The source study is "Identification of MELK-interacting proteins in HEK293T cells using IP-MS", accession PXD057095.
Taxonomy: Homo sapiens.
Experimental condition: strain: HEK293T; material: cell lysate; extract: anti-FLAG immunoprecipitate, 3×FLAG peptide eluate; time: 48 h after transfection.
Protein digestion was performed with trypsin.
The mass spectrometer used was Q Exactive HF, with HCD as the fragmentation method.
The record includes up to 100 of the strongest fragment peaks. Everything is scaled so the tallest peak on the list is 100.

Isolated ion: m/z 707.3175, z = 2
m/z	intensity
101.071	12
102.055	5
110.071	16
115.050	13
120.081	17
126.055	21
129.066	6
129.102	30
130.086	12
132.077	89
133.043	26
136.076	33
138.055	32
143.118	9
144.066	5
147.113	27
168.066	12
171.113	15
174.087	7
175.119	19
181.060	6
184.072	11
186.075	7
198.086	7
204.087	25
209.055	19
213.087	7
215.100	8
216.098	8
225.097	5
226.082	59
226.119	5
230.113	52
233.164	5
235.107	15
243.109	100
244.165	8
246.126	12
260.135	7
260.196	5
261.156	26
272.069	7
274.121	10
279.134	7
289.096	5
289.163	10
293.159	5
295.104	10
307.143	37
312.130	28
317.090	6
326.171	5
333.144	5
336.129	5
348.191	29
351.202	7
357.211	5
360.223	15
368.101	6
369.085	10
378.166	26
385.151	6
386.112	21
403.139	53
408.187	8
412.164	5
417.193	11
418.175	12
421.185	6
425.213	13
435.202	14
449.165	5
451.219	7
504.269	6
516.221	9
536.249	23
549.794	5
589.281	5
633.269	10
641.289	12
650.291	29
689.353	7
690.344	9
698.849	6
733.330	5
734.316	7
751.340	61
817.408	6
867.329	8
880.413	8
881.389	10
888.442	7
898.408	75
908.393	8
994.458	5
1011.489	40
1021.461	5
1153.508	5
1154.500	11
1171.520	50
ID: NQC[Carbamidomethyl]LFTNTQC[Carbamidomethyl]K
ID confidence: 0.99
Alternative assignments: none
Mass error: +2.0 ppm | Intensity explained: 54% | Bond coverage: 9 of 10 | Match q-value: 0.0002 | Observed mass: 1412.620 Da
Fragment matches: [(243.109, "b2"), (898.408, "y7"), (751.340, "y6"), (226.082, "b2-NH3"), (403.139, "b3"), (230.113, "internal TQ"), (1171.520, "y9"), (1011.489, "y8"), (307.143, "y2"), (129.102, "y1-H2O"), (650.291, "y5"), (147.113, "y1"), (133.043, "imm(C(cam))"), (536.249, "y4"), (386.112, "b3-NH3"), (120.081, "imm(F)"), (435.202, "y3"), (101.071, "imm(Q)"), (130.086, "y1-NH3"), (246.126, "internal C[Carbamidomethyl]L-CO"), (641.289, "y10-H2O^2"), (418.175, "y3-NH3"), (1154.500, "y9-NH3"), (417.193, "y3-H2O"), (881.389, "y7-NH3"), (274.121, "internal C[Carbamidomethyl]L"), (633.269, "y5-NH3"), (516.221, "b4"), (216.098, "internal TN"), (734.316, "y6-NH3"), (198.086, "internal TN-H2O"), (289.096, "internal QC[Carbamidomethyl]"), (225.097, "b2-H2O"), (733.330, "y6-H2O"), (1153.508, "y9-H2O"), (994.458, "y8-NH3")]